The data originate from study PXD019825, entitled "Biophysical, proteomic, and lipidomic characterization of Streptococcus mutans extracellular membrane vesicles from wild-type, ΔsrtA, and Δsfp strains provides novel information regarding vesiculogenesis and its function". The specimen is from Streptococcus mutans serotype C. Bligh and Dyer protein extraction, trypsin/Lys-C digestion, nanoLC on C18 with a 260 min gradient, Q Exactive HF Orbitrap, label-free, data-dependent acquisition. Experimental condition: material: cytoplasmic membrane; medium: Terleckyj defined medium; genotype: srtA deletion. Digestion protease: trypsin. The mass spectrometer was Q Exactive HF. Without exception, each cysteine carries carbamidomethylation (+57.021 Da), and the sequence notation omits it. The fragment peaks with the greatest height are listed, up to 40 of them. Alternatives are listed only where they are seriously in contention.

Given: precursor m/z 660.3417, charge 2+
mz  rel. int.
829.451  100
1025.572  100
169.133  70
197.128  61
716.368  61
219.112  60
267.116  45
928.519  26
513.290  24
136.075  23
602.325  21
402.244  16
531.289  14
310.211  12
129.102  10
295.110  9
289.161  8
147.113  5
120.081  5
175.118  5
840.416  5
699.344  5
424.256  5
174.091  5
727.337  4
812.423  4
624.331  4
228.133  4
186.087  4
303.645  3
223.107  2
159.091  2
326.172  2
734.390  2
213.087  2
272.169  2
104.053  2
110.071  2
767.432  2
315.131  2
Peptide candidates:
1. YMPVINAEIGGR, 99%
Mods: none | Calculated monoisotopic mass: 1318.6704 Da | Source protein: Large ribosomal subunit assembly factor BipA (typA, A0AAX1JZJ9) | Position in protein: 477-488 | Species: Streptococcus mutans | Neutral mass: 1318.669 Da | Residues the ladder does not order: Y1-M2
Fragment annotation:
| m/z | ion |
|---|---|
| 829.451 | y8 |
| 1025.572 | y10 |
| 169.133 | PV-CO internal |
| 197.128 | PV internal |
| 716.368 | y7 |
| 267.116 | a2 |
| 928.519 | y9 |
| 513.290 | y10++ |
| 136.075 | immonium Y |
| 602.325 | y6 |
| 402.244 | y4 |
| 531.289 | y5 |
| 310.211 | PVI internal |
| 295.110 | b2 |
| 289.161 | y3 |
| 175.118 | y1 |
| 699.344 | y7-NH3 |
| 424.256 | PVIN internal |
| 812.423 | y8-NH3 |
| 624.331 | PVINAE internal |
| 228.133 | IN internal |
| 186.087 | NA internal |
| 104.053 | immonium M |
| 315.131 | NAE internal |